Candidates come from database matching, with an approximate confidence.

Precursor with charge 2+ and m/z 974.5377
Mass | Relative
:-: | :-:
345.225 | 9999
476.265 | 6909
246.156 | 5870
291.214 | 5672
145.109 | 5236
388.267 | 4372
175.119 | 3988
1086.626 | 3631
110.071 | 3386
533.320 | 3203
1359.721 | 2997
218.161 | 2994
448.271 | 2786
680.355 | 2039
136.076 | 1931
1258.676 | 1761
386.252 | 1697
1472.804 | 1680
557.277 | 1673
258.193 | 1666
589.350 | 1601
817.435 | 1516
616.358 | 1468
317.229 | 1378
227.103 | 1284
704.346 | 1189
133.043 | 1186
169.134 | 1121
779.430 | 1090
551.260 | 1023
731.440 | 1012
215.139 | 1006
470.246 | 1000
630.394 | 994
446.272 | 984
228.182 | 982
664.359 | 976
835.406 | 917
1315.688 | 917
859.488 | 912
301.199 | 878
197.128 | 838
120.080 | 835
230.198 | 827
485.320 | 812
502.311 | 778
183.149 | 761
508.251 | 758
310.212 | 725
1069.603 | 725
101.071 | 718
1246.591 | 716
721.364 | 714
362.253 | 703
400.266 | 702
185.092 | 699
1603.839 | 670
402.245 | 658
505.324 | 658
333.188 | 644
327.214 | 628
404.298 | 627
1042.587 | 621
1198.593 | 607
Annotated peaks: {"b2": 345.225, "b3": 476.265, "b1": 246.156, "tag ion": 145.109, "y1": 175.119, "y10": 1086.626, "y13": 1359.721, "a1": 218.161, "a3": 448.271, "y12": 1258.676, "y14": 1472.804, "b4": 589.350, "a2": 317.229, "y7": 731.440, "int. IT": 215.139, "y6": 630.394, "y4": 446.272, "int. IT-H2O": 197.128, "y10-NH3": 1069.603, "imm Q": 101.071, "b14": 1603.839, "b2-H2O": 327.214}
Proposed sequence: (itraq4)-TVMITGDNLQTAITVAR (0.99)
Mods: an iTRAQ 4-plex tag on the N-terminus; Molecular formula: C80[13C]3H146N23[15N]O27S; Precursor error: +1.4 ppm; Bonds covered: 11 of 16; Source protein: Probable cation-transporting ATPase 13A4 (Atp13a4, Q5XF90); Location: 714-730; Protein's organism: Mus musculus; Measured neutral mass: 1947.061 Da

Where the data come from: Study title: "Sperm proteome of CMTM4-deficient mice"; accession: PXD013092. Taxon: Mus musculus. Sample details: material: sperm; itraq mix: Cmtm4 knockout and wild type. The protein sample was treated with trypsin for digestion. MS used: Q Exactive.